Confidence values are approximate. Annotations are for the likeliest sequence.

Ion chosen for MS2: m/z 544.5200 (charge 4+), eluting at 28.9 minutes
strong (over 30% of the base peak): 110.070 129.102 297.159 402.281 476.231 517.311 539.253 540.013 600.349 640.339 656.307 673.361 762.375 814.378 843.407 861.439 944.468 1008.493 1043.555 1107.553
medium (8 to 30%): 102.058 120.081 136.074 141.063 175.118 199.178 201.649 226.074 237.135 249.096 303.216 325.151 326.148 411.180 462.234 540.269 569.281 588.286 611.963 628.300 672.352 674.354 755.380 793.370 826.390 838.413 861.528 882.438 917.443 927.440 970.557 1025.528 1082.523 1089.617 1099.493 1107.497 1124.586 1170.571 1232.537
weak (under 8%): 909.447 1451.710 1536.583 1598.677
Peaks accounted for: y1 +R (175.118) | y2 +K (303.216) | y3 +V (402.281) | y3++ (201.649) | y4 +D (517.311) | y8 (1008.493) | y9 +V (1107.553) | y11++ +HV (672.352) | y13+++ +FQ (540.269) | y14++ +G (838.413) | y15+++ +S (588.286) | y16++ +A (917.443) | y16+++ (611.963) | y5-CH4SO (600.349) | y11-CH4SO++ (640.339) | b4-NH3 (325.151) | b7-H2O (539.253) | b9-H2O (814.378) | b10-H2O++ (476.231) | parent-H2O++++ (540.013) | imm H (110.070) | imm F (120.081)
Matches:
1) QGGVASGFQHVVTNEM(ox)DVKR [99%]
Chemical formula: C91H147N29O31S; Explained intensity: 43%; Backbone bonds with an ion: 11 of 19; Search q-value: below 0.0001; Measured neutral mass: 2174.051 Da; Residues the ladder does not order: Q1-V4, F8-Q9, H10-V11, T13-M16

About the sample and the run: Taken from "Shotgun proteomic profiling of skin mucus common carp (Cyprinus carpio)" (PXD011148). The sample originates from Cyprinus carpio. Sample conditions: material: skin mucus; treatment: Ichthyophthirius multifiliis exposure by cohabitation; time: 1 day post-exposure; group: exposed 1 day. Protease for the digest: trypsin. The spectra were recorded on TripleTOF 5600.